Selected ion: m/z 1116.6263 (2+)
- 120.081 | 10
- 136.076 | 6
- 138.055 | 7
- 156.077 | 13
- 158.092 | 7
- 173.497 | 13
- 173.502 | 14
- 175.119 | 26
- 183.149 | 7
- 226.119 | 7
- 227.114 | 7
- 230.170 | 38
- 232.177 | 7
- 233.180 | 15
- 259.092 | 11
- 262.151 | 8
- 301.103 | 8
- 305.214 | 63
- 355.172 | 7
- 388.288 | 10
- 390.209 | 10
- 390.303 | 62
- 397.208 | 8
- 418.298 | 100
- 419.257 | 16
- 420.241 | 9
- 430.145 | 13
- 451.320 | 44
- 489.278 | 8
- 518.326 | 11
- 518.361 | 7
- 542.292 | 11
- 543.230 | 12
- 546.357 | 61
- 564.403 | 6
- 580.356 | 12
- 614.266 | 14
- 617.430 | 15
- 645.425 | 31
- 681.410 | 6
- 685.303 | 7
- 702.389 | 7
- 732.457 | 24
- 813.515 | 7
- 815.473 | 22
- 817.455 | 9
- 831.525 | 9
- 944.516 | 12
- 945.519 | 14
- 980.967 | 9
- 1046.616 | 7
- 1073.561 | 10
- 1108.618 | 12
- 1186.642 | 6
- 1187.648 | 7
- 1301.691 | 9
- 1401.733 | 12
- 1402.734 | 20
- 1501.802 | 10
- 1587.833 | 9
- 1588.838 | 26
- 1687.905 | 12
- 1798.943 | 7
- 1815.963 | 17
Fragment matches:
y1 +R: 175.119
y2 +S: 262.151
y3 +Q: 390.209
y4 +V: 489.278
y6 +NV: 702.389
y7 +L: 815.473
y8 +E: 944.516
y9 +E: 1073.561
y10 +L: 1186.642
y12 +TN: 1401.733
y14 +SV: 1587.833
b1 +[+304.2071]-I: 418.298
b2 +Q: 546.357
b3 +V: 645.425
b4 +S: 732.457
b5 +V: 831.525
b7 +TN: 1046.616
y1-NH3: 158.092
b5-H2O: 813.515
a1: 390.303
a2: 518.361
a3: 617.430
internal EE: 259.092
cleaved tag: 305.214
y8 iso1: 945.519
y10 iso1: 1187.648
y12 iso1: 1402.734
ID: [+304.2071]-IQVSVTNLEELNVVQSR [0.99]
Mods: a TMTpro tag on the N-terminus
Formula: C90[13C]7H167N25[15N]2O32
Theoretical neutral mass: 2231.2446 Da
Error: -2.9 ppm
Bonds covered: 14 of 16
Residues whose order the peaks leave open: T6-N7, N12-V13

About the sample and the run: Species of origin: Rattus norvegicus. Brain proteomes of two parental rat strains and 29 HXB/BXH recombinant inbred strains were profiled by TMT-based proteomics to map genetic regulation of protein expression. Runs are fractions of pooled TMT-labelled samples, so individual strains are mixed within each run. Experimental condition: material: whole brain. The peptides come from proteins digested with trypsin. The mass spectrometer used was Orbitrap Fusion, with HCD as the fragmentation method.